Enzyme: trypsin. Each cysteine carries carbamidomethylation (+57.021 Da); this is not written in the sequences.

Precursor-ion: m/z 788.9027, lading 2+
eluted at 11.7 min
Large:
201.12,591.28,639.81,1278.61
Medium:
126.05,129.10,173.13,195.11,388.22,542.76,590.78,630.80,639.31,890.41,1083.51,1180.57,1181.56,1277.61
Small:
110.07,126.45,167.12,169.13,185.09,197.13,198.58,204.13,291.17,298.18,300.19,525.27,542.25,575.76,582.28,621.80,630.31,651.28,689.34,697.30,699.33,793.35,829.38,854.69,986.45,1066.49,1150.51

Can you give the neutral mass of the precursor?
1575.791 Da, the result of (m/z minus 1.00728) times 2.

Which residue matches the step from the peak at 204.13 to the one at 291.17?
The gap amounts to 87.04; the matching residue is serine (S) at residue mass 87.03.

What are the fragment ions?
110.07 [imm(H)]; 129.10 [y1-H2O]; 173.13 [a2]; 201.12 [b2]; 204.13 [y2]; 291.17 [y3]; 300.19 [b3]; 388.22 [y4]; 542.25 [y11++]; 582.28 [y12-NH3++]; 590.78 [y12++]; 630.31 [y13-H2O++]; 630.80 [y13-NH3++]; 639.31 [y13++]; 699.33 [y7]; 986.45 [y10]; 1066.49 [y11-NH3]; 1083.51 [y11]; 1180.57 [y12]; 1277.61 [y13]

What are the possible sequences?
#1 TVVPPPSAESSHPSGK (confidence 99%)

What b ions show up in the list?
b2 and b3.

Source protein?
Uncharacterized protein (SMACR_07973, A0A8S8ZSN2), residues 158 to 173.

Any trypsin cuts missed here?
No, none.